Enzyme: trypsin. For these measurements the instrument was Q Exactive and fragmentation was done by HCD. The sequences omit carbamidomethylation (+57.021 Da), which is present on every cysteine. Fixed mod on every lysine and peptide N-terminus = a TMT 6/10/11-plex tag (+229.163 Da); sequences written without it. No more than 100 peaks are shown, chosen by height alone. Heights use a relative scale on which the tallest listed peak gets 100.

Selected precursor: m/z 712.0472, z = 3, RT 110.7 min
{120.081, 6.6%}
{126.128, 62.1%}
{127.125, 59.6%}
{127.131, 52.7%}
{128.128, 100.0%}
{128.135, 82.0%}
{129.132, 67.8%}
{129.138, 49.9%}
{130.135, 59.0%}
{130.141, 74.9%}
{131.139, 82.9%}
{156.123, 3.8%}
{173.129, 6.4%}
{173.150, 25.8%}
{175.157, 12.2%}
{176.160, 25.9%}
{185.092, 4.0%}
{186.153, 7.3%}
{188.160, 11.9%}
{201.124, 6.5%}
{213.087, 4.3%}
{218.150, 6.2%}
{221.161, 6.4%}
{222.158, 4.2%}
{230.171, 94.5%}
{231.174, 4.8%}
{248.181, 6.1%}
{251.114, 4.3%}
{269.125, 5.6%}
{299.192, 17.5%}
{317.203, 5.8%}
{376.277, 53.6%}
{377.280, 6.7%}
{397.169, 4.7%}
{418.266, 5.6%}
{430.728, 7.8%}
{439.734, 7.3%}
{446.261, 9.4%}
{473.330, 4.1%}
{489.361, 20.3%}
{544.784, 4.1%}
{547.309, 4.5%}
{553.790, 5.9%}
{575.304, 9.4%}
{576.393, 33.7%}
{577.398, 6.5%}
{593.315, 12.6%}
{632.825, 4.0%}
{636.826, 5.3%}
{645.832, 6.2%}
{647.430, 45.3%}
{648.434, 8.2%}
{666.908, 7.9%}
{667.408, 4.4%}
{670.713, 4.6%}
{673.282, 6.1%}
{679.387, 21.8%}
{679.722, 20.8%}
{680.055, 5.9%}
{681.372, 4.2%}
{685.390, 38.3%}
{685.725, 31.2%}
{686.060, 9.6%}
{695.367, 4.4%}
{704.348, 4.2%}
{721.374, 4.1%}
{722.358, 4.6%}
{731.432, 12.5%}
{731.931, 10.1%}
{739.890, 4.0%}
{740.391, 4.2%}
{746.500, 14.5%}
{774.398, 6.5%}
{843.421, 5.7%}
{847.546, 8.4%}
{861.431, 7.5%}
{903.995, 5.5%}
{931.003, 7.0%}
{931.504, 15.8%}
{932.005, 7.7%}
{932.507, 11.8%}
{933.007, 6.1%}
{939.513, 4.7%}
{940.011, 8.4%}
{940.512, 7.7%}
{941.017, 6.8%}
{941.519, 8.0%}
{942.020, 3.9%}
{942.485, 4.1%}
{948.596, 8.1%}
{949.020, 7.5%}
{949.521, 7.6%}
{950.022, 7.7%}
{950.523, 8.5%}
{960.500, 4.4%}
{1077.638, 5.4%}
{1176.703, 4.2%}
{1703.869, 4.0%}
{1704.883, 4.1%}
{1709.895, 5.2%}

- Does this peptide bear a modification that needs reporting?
  Yes, the following: phosphorylation on S1.

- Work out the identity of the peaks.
  120.081 -> immonium F, 126.128 -> tag reporter, 127.125 -> tag reporter, 127.131 -> tag reporter, 128.128 -> tag reporter, 128.135 -> tag reporter, 129.132 -> tag reporter, 129.138 -> tag reporter, 130.135 -> tag reporter, 130.141 -> tag reporter, 131.139 -> tag reporter, 230.171 -> whole tag, 231.174 -> whole tag M+1, 376.277 -> y1, 377.280 -> y1 M+1, 397.169 -> b1, 430.728 -> b5-H3PO4 2+, 446.261 -> b2-H3PO4, 489.361 -> y2, 544.784 -> b7-H3PO4 2+, 575.304 -> b3-H3PO4, 576.393 -> y3, 577.398 -> y3 M+1, 645.832 -> b9-H3PO4 2+, 647.430 -> y4, 648.434 -> y4 M+1, 666.908 -> y10 2+, 667.408 -> y10 2+ M+1, 673.282 -> b3, 679.387 -> precursor-H3PO4 3+, 679.722 -> precursor-H3PO4 3+ M+1, 680.055 -> precursor-H3PO4 3+ M+2, 695.367 -> b10-H3PO4 2+, 704.348 -> b4-H3PO4, 731.432 -> y11 2+, 731.931 -> y11 2+ M+1, 746.500 -> y5, 774.398 -> b12-H3PO4 2+, 847.546 -> y6, 948.596 -> y7, 1077.638 -> y8, 1176.703 -> y9

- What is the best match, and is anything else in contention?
  1. S[+79.9663]FEERVETTVASLK: 99%

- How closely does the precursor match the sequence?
  Error in ppm: +3.4 (calculated m/z 712.0448).

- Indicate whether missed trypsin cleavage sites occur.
  1 missed: after R5.